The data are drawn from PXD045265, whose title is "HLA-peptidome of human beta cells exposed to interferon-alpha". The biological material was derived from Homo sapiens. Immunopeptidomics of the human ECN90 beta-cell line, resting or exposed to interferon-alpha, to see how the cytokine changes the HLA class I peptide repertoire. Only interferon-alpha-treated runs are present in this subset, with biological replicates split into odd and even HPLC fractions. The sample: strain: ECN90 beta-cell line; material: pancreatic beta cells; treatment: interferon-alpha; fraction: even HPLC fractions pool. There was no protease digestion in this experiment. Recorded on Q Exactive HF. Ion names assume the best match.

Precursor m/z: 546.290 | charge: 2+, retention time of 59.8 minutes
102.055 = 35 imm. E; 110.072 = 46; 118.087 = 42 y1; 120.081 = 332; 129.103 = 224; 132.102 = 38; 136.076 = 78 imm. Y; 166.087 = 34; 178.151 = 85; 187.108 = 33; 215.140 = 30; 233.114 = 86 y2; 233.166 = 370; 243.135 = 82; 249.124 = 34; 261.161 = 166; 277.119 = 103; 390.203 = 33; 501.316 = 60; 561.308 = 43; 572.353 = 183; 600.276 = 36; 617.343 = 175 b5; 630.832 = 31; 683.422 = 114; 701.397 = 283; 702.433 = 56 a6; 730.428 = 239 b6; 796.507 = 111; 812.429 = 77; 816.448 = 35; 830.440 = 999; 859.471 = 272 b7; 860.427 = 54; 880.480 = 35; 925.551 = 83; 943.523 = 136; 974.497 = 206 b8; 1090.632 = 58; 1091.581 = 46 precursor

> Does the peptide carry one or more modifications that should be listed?
No modifications to list.

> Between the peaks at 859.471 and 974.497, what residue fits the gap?
A gap of 115.026 fits aspartate (D), residue mass 115.027.

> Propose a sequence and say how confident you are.
RLSPYLEDV
Chance of being right: 95%